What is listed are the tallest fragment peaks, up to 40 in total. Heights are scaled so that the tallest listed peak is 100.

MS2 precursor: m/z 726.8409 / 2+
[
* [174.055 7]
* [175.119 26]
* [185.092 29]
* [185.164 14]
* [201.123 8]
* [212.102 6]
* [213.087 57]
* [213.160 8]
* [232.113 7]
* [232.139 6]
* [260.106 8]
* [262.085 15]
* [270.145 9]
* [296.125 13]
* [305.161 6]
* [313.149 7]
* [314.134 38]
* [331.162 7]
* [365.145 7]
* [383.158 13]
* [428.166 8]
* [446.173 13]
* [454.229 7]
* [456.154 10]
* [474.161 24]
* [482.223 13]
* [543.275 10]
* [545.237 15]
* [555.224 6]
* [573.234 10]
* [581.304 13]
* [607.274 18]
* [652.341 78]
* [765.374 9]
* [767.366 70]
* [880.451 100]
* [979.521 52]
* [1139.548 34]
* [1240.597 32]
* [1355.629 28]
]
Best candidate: PDTC[Carbamidomethyl]VIDASTAFR - very high
Mods: carbamidomethylation on C4
Chemical formula: C61H97N17O22S
Theoretical neutral mass: 1451.6715 Da
Precursor mass error: -2.9 ppm
Explained intensity: 85%
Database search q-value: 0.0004
Taxon: Cupriavidus metallidurans
Peptide ends: one end was not made by the enzyme
Residues whose order the peaks leave open: S9-F12
Labelled peaks: 175.119 y1, 185.092 a2, 185.164 int(VI-CO), 213.087 b2, 213.160 int(VI), 232.113 int(C[Carbamidomethyl]V-CO), 260.106 int(C[Carbamidomethyl]V), 262.085 int(TC[Carbamidomethyl]), 296.125 b3-H2O, 305.161 y2-NH3, 314.134 b3, 331.162 int(ASTA), 446.173 a4, 456.154 b4-H2O, 474.161 b4, 545.237 a5, 555.224 b5-H2O, 573.234 b5, 581.304 y5, 652.341 y6, 767.366 y7, 880.451 y8, 979.521 y9, 1139.548 y10, 1240.597 y11, 1355.629 y12

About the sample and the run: This sample is of Cupriavidus metallidurans CH34 origin. Sample details: medium: Tris-buffered mineral salt medium with sodium gluconate. Protease used: trypsin. The spectra come from Orbitrap Exploris 480, and fragmentation was by HCD.